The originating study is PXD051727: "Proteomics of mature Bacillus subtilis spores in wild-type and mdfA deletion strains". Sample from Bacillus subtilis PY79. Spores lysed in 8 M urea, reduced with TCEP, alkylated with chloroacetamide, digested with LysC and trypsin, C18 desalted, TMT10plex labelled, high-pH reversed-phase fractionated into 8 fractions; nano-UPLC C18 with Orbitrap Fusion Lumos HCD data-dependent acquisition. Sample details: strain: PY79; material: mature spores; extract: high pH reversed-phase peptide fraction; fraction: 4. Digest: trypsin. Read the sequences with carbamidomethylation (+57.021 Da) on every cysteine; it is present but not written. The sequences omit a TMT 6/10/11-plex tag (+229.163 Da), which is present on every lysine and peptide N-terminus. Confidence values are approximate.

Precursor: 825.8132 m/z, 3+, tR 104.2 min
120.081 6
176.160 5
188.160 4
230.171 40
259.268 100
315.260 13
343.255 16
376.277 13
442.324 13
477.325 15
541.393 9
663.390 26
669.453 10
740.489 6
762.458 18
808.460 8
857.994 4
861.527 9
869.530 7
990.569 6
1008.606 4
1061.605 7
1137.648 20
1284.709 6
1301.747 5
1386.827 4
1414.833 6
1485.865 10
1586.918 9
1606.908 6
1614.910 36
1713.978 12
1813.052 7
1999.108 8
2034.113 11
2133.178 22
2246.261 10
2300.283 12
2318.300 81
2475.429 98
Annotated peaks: 376.277 is y1 +K, 477.325 is y2 +T, 663.390 is y4 +GE, 762.458 is y5 +V, 861.527 is y6 +V, 990.569 is y7 +E, 1061.605 is y8 +A, 1606.908 is y12, 2034.113 is y16, 2133.178 is y17 +V, 343.255 is b1 +I, 442.324 is b2 +V, 541.393 is b3 +V, 669.453 is b4 +Q, 740.489 is b5 +A, 869.530 is b6 +E, 1301.747 is b9 +REF, 1414.833 is b10 +L, 1485.865 is b11 +A, 1614.910 is b12 +E, 1713.978 is b13 +V, 1813.052 is b14 +V, 1999.108 is b16 +GE, 1008.606 is b7-NH3, 1137.648 is b8-NH3, 1284.709 is b9-NH3, 315.260 is a1, 1386.827 is a10, 1586.918 is a12, 2475.429 is parent, 120.081 is imm F, 230.171 is intact tag
ID: IVVQAEREFLAEVVGETK [99%]
Modified residues: only the fixed ones | Precursor mass error: +1.1 ppm | Explained intensity: 68% | Bonds covered: 14 of 17 | Protein match: Spore coat protein E (cotE, P14016) | Location: 125-142 | Precursor neutral mass: 2474.418 Da